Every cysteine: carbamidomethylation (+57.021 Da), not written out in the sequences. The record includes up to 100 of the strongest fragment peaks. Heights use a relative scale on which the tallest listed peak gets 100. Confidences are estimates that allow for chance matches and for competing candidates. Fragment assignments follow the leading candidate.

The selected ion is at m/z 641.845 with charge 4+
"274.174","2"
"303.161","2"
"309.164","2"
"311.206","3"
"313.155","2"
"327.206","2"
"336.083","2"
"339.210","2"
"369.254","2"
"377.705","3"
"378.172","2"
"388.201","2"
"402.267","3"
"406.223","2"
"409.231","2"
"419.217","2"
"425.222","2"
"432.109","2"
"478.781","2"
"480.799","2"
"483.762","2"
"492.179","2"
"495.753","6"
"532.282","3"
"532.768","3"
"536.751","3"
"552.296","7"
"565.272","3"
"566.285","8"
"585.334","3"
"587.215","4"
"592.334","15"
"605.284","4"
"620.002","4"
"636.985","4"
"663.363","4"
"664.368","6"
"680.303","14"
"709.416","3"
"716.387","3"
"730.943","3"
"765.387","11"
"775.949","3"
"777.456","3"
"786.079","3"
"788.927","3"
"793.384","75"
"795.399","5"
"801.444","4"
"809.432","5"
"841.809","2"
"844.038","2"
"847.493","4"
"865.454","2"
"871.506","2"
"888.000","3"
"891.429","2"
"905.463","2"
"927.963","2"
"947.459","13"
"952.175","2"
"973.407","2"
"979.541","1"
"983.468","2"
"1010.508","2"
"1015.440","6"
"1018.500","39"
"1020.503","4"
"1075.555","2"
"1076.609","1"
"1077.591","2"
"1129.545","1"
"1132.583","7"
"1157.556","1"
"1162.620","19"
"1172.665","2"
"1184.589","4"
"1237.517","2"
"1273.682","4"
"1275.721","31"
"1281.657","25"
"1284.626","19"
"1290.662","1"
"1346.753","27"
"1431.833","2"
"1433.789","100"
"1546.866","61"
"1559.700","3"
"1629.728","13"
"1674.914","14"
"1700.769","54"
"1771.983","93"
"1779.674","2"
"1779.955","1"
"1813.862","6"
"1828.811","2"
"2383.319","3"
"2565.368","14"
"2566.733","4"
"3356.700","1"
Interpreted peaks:
mz,ion
480.799,y7++
565.272,b6
566.285,b12++
680.303,b7
765.387,a8
793.384,b8
847.493,y6
927.963,b19++
947.459,b10
1018.500,b11
1162.620,y9
1275.721,y10
1346.753,y11
1433.789,y12
1546.866,y13
1674.914,y15
1771.983,y16
Leading candidate: AAGHLDDLPGALSALSDLHAHK(+86.04)LR
ID confidence: 0.90
Also possible: none
Modifications: hydroxyisobutyrylation on K22 | Molecular formula: C112H182N34O35 | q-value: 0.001 | Peptide ends: one end was not made by the enzyme | Order not shown by the fragments: A1-D6, S16-D17, A20-R24

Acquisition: Sample species: Mus musculus. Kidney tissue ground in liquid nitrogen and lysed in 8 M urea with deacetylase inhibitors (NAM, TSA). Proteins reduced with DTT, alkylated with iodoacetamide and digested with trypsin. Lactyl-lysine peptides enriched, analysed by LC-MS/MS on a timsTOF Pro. Experimental condition: material: kidney. Enzyme used for proteolysis: trypsin. The mass spectrometer used for acquisition was timsTOF Pro. Processing: isotope clusters collapsed and converted to charge 1; other peaks left as measured.